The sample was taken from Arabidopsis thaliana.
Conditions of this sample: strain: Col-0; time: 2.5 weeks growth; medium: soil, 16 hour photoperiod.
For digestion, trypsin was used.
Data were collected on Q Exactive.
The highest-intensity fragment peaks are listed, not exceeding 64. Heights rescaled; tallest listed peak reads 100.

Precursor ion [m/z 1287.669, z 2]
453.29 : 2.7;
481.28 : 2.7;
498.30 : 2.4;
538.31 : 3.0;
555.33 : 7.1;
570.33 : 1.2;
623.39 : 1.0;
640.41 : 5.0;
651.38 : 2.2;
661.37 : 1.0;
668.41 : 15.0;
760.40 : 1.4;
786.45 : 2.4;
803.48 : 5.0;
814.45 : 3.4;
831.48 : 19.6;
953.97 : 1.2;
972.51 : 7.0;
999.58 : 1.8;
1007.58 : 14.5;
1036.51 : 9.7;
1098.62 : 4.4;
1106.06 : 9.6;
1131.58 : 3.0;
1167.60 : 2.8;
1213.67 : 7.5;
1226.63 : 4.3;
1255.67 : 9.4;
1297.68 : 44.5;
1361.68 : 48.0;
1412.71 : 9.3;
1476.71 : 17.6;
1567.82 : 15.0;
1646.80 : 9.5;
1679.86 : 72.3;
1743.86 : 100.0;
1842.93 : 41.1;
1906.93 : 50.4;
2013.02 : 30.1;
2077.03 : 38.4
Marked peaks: {"1036.51": "y9", "1361.68": "y12 +PLD", "1476.71": "y13 +D", "1646.80": "y15 +AV", "1743.86": "y16 +P", "1906.93": "y17 +Y", "953.97": "y17^2", "2077.03": "y19 +GI", "1131.58": "y20^2 +K[Carbamidomethyl]", "498.30": "b5", "555.33": "b6 +G", "668.41": "b7 +I", "831.48": "b8 +Y", "999.58": "b10 +PA", "1098.62": "b11 +V", "1213.67": "b12 +D", "972.51": "y9-64", "1297.68": "y12-64", "1412.71": "y13-64", "1679.86": "y16-64", "1842.93": "y17-64", "481.28": "b5-17", "538.31": "b6-17", "651.38": "b7-17", "814.45": "b8-17", "640.41": "a7", "803.48": "a8", "1255.67": "precursor-64^2"}
Match: GLAAK[Carbamidomethyl]GIYPAVDPLDSTSTM[Oxidation]LQPR
Match confidence: 40%